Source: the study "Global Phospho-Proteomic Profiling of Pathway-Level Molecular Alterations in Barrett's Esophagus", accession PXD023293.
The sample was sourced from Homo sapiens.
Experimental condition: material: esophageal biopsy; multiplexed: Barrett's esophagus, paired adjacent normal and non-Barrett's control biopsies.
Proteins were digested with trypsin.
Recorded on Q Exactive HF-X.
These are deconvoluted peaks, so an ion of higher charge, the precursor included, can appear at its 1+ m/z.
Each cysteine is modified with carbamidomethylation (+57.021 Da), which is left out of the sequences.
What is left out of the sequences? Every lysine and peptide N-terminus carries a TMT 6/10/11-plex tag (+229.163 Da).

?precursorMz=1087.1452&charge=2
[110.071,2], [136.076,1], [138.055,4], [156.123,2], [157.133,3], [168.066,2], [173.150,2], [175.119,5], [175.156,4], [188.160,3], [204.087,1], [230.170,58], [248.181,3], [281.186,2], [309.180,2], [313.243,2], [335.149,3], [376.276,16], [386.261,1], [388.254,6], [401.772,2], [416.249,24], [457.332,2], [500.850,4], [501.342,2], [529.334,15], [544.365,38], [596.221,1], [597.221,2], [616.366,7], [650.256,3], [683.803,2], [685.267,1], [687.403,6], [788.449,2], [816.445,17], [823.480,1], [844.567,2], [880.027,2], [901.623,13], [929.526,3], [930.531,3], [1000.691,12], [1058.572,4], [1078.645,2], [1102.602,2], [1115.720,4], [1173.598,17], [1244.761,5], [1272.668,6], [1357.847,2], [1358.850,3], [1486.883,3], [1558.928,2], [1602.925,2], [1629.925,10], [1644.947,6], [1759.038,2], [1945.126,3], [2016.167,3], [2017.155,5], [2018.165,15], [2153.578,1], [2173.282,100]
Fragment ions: y(1) +K = 376.28 | y(3) +PA = 544.37 | y(4) +K = 901.62 | y(5) +V = 1000.69 | y(6) +D = 1115.72 | y(7) +E = 1244.76 | y(8) +I = 1357.85 | y(9) +E = 1486.88 | y(11) +SA = 1644.95 | b(1) +W = 416.25 | b(2) +L = 529.33 | b(3) +S = 616.37 | b(4) +A = 687.40 | b(5) +E = 816.45 | b(6) +I = 929.53 | b(7) +E = 1058.57 | b(8) +D = 1173.60 | b(9) +V = 1272.67 | b(10) +K = 1629.93 | a(1) = 388.25 | a(2) = 501.34 | a(5) = 788.45 | precursor = 2173.28 | int. VK = 457.33 | intact tag = 230.17 | b(6) 13C = 930.53 | y(8) 13C = 1358.85
What it could be:
  WLSAEIEDVKPAK (confident)
PTMs: only the fixed ones
Molecular formula: C92[13C]12H168N19[15N]3O27
Error: -0.2 ppm
Backbone bonds with an ion: 11 of 12
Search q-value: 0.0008
Protein's organism: Homo sapiens
Order not fixed by the main ion series: P11-A12